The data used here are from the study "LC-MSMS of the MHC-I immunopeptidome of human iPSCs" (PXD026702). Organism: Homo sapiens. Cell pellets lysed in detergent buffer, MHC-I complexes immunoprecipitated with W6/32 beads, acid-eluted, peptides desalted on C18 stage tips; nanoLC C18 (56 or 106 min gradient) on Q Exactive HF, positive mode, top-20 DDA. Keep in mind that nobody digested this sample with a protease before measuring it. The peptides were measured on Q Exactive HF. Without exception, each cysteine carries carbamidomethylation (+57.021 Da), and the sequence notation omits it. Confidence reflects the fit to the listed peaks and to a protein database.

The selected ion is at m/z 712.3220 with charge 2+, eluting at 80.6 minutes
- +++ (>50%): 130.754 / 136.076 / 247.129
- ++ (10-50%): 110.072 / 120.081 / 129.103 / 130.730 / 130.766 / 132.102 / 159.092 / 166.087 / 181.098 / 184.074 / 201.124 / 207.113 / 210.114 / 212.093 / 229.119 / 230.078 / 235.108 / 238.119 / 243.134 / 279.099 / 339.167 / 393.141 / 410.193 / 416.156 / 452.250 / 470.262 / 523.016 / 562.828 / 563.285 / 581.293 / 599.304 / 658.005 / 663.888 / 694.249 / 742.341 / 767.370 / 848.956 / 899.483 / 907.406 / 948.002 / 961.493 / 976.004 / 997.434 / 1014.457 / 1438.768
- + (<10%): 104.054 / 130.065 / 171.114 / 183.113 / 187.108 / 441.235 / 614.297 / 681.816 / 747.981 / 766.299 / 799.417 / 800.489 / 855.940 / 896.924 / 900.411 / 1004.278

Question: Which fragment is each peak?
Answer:
132.10 → y1
136.08 → imm Y
159.09 → imm W
229.12 → y2-H2O
238.12 → b3-H2O
247.13 → y2
339.17 → b4-H2O
393.14 → int(DNY)
410.19 → y3
416.16 → int(WDN)
441.24 → int(PTLE)
452.25 → b5-H2O
470.26 → b5
581.29 → b6-H2O
599.30 → b6
742.34 → int(PTLEWD)
767.37 → b7-H2O
900.41 → b8
997.43 → b9-NH3
1014.46 → b9

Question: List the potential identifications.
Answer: TGPTLEWDNYDL (99%)

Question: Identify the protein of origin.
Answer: RANBP2-like and GRIP domain-containing protein 1 (RGPD1, P0DJD0), residues 1227 to 1238; the same sequence is also encoded elsewhere (other genes: 5).

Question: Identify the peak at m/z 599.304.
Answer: Ion b6 is the peak at m/z 599.304: the first 6 residues (TGPTLE), charge 1+.

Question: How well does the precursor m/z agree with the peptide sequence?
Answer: We calculate m/z 712.3224, so the error is -0.6 ppm.